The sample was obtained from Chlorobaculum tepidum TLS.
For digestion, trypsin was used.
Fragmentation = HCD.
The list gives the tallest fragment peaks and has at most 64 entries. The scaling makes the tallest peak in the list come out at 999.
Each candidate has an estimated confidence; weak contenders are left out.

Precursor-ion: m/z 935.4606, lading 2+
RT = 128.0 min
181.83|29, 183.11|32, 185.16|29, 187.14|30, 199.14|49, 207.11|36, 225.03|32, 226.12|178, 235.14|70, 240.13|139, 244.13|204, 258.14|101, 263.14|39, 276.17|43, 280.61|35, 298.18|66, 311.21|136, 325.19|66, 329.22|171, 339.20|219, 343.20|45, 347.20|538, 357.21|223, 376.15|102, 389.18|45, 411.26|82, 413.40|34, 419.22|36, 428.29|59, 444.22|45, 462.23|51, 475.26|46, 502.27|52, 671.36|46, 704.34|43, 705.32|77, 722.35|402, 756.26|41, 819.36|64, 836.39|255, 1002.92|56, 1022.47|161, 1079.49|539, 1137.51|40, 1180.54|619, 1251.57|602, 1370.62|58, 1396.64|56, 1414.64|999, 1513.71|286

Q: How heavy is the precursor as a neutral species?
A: The m/z less the proton mass (1.00728), all multiplied by 2, is 1868.907 Da.

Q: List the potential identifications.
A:
1. VGSIVYATGWNPYDATR	firm

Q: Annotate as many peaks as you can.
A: b3-18 226.12, int VY-28 235.14, int GSI-18 240.13, b3 244.13, int GSI 258.14, int VY 263.14, y2 276.17, a4 329.22, b4-18 339.20, y3 347.20, b4 357.21, int PYD 376.15, y4-18 444.22, y4 462.23, y6-18 704.34, y6-17 705.32, y6 722.35, y7-17 819.36, y7 836.39, y8 1022.47, y9 1079.49, y10 1180.54, y11 1251.57, y12-18 1396.64, y12 1414.64, y13 1513.71

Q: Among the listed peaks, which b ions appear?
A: b3 and b4.